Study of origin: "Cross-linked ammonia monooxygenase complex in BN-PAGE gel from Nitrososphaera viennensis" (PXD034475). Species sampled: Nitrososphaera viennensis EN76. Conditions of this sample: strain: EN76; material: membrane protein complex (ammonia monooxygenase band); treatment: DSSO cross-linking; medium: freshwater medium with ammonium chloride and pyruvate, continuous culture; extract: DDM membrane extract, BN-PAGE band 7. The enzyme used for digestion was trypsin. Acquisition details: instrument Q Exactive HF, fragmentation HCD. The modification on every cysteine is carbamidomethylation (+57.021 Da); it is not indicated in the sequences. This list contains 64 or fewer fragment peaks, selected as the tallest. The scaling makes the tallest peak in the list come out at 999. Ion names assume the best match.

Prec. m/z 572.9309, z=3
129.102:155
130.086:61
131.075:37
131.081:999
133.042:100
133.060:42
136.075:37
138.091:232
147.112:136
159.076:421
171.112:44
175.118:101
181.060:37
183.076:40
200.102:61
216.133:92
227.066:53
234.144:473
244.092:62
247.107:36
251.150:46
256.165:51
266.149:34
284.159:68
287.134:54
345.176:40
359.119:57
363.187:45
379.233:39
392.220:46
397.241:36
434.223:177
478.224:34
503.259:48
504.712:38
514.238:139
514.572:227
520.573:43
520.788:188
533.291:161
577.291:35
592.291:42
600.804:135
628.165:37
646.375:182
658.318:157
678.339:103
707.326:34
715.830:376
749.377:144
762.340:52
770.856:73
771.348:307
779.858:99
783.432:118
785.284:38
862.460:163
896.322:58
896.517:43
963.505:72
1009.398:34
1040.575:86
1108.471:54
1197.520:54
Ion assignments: 147.112 -> y1 | 234.144 -> y2 | 363.187 -> y3 | 434.223 -> y4 | 533.291 -> y5 | 646.375 -> y6 | 783.432 -> y7 | 392.220 -> y7++ | 896.517 -> y8 | 1040.575 -> y10 | 520.788 -> y10++ | 600.804 -> y11++ | 658.318 -> y12++ | 715.830 -> y13++ | 779.858 -> y14++ | 159.076 -> b2 | 287.134 -> b3 | 129.102 -> y1-H2O | 130.086 -> y1-NH3 | 216.133 -> y2-H2O | 345.176 -> y3-H2O | 592.291 -> y11-NH3++ | 770.856 -> y14-H2O++ | 771.348 -> y14-NH3++ | 131.081 -> a2 | 171.112 -> internal-VA | 200.102 -> internal-AQ | 244.092 -> internal-QD | 251.150 -> internal-LH | 359.119 -> internal-QDD | 133.042 -> imm(C(cam))
Assignment: SAQDDCGSLHLVAESK, 0.99
Monoisotopic mass: 1715.7785 Da
Bond coverage: 13 of 15
Protein: Uncharacterized protein (NVIE_023340, A0A060HM90)
Protein positions: 75-90
Measured neutral mass: 1715.771 Da
Order not shown by the fragments: S1-A2, G7-S8